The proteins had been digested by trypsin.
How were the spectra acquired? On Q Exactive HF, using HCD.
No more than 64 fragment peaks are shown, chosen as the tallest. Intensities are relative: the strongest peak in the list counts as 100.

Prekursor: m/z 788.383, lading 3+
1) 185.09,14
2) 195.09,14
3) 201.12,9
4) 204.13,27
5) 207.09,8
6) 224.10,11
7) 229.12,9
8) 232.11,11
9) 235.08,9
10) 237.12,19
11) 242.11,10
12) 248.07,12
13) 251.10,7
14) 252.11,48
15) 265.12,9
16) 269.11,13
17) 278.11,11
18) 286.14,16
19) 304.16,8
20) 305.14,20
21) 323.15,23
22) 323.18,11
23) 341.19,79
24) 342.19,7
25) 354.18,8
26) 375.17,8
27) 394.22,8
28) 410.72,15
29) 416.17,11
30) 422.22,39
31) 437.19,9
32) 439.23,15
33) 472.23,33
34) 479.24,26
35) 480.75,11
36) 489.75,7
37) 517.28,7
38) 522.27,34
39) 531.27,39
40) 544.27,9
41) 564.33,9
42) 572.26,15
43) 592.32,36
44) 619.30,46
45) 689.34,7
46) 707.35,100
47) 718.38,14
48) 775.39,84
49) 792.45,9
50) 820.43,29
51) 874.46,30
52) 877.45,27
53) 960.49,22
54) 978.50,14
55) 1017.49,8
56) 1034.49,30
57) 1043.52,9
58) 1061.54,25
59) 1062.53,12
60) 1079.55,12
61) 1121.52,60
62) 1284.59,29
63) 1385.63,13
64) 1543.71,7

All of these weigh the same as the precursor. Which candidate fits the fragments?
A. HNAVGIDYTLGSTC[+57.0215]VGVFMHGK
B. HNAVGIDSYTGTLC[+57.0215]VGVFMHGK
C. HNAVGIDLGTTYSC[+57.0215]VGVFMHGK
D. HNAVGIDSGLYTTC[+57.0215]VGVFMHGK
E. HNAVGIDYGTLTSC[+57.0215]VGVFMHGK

The answer is C. b and y ions matched: 15 for A, 15 for B, 26 for C, 15 for D and 16 for E.

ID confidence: firm
Peak assignments: 204.13 y2+, 341.19 y3+, 472.23 y4+, 619.30 y5+, 718.38 y6+, 775.39 y7+, 874.46 y8+, 1034.49 y9+, 1121.52 y10+, 1284.59 y11+, 1385.63 y12+, 1543.71 y14+, 252.11 b2+, 323.15 b3+, 422.22 b4+, 479.24 b5+, 592.32 b6+, 707.35 b7+, 354.18 b7++, 820.43 b8+, 410.72 b8++, 877.45 b9+, 439.23 b9++, 978.50 b10+, 489.75 b10++, 1079.55 b11+, 323.18 y3-H2O+, 235.08 b2-NH3+, 305.14 b3-H2O+, 689.34 b7-H2O+, 960.49 b10-H2O+, 480.75 b10-H2O++, 1061.54 b11-H2O+, 1062.53 b11-NH3+, 531.27 b11-H2O++, 394.22 a4+, 564.33 a6+, 195.09 int HG, 201.12 int ID-CO, 229.12 int ID, 237.12 int TY-CO, 248.07 int SC[+57.0215], 251.10 int YS, 265.12 int TY, 269.11 int MH, 286.14 int GID, 304.16 int GVF, 416.17 int FMH